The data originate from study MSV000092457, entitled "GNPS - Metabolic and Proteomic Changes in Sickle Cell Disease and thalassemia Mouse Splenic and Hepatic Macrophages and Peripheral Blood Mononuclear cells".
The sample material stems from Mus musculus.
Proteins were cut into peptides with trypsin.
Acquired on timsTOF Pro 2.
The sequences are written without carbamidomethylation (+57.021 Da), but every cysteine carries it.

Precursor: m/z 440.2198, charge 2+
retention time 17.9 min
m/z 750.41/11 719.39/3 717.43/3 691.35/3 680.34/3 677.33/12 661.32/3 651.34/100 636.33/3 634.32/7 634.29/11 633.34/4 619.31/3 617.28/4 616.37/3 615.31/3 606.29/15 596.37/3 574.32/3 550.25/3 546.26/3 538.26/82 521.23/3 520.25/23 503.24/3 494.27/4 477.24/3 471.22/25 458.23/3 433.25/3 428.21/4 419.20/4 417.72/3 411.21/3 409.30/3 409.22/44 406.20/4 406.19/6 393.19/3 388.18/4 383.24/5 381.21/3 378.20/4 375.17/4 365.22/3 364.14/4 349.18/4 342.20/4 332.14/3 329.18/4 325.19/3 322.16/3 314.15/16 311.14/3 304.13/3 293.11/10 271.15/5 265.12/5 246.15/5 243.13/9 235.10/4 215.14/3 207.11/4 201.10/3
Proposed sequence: no reliable match
Observed mass: 878.425 Da